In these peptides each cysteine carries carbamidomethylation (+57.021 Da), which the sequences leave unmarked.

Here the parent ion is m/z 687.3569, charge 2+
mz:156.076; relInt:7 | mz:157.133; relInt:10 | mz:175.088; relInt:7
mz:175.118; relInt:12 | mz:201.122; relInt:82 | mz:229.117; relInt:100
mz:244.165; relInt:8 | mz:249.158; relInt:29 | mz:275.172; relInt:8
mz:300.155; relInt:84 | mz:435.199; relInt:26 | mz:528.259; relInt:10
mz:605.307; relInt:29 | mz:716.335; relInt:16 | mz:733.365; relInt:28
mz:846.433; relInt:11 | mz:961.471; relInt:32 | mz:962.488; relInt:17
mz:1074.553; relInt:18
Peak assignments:
m/z 275.17: y3
m/z 435.20: y4
m/z 605.31: y6
m/z 733.37: y7
m/z 846.43: y8
m/z 961.47: y9
m/z 1074.55: y10
m/z 229.12: b2
m/z 300.16: b3
m/z 528.26: b5
m/z 716.34: y7-NH3
m/z 201.12: a2
Suggested sequence: DLAIDIQGLCAGK
How sure: high
Modified residues: only the fixed ones | Theoretical neutral mass: 1372.7021 Da | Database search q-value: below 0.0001 | Source protein: 8-oxo-dGTP diphosphatase (PA4400, Q9HW06) | Residues: 173-185 | Species: Pseudomonas aeruginosa | Measured neutral mass: 1372.699 Da | Stretches of unproven order: D1-L2, G8-L9, A11-K13

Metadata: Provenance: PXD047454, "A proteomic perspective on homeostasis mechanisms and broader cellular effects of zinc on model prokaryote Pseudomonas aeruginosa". The sample was obtained from Pseudomonas aeruginosa PAO1. The sample: material: cells; medium: M9 minimal medium; time: 16 h (mid-log phase). Proteins were proteolysed with trypsin. MS/MS acquired on Q Exactive.